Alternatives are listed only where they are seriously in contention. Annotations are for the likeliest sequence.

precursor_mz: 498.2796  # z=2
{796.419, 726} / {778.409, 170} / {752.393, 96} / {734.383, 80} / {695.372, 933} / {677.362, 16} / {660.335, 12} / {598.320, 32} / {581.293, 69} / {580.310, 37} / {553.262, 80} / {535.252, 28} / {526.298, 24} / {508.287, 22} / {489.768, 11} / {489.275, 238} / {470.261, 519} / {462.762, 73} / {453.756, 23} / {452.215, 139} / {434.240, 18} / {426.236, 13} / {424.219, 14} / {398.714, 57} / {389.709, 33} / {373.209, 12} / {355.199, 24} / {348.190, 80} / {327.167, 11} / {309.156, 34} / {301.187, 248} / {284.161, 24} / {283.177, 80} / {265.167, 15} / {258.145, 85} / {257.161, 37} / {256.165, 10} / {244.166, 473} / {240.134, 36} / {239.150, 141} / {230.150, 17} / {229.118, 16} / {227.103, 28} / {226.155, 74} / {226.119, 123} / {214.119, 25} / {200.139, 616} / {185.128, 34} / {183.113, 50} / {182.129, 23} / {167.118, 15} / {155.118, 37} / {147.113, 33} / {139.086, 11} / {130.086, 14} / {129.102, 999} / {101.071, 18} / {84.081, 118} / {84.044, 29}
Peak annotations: 147.11 -> y(1) | 244.17 -> y(2) | 373.21 -> y(3) | 470.26 -> y(4) | 598.32 -> y(5) | 695.37 -> y(6) | 348.19 -> y(6)++ | 796.42 -> y(7) | 398.71 -> y(7)++ | 462.76 -> y(8)++ | 200.14 -> b(2) | 301.19 -> b(3) | 526.30 -> b(5) | 752.39 -> b(7) | 129.10 -> y(1)-H2O | 130.09 -> y(1)-NH3 | 226.16 -> y(2)-H2O | 355.20 -> y(3)-H2O | 580.31 -> y(5)-H2O | 581.29 -> y(5)-NH3 | 677.36 -> y(6)-H2O | 778.41 -> y(7)-H2O | 389.71 -> y(7)-H2O++ | 453.76 -> y(8)-H2O++ | 182.13 -> b(2)-H2O | 183.11 -> b(2)-NH3 | 283.18 -> b(3)-H2O | 284.16 -> b(3)-NH3 | 508.29 -> b(5)-H2O | 734.38 -> b(7)-H2O | 489.28 -> prec-H2O++ | 489.77 -> prec-NH3++ | 226.12 -> PQ internal | 227.10 -> PE internal | 230.15 -> KT internal | 309.16 -> TPQ-H2O internal | 327.17 -> TPQ internal | 424.22 -> TPQP internal | 452.22 -> PQPE internal | 84.04 -> imm E-H2O | 84.08 -> imm K-NH3 | 101.07 -> imm Q
Ranking:
- AKTPQPEPK, probability 99%
Modifications: none
Chemical formula: C44H74N12O14
Theoretical neutral mass: 994.5447 Da
Precursor mass error: -0.1 ppm
Share of listed intensity explained: 91%
Bonds covered: 8 of 8
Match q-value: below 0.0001
Protein's organism: Pisum sativum
Observed mass: 994.545 Da

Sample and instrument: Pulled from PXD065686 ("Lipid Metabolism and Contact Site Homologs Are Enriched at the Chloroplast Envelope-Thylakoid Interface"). Source species: Lathyrus oleraceus. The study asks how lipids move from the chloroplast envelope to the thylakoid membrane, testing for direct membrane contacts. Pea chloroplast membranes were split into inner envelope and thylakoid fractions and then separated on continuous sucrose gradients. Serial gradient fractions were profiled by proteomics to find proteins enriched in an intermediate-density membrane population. Proteins were proteolysed with trypsin. Acquisition instrument: Orbitrap Eclipse.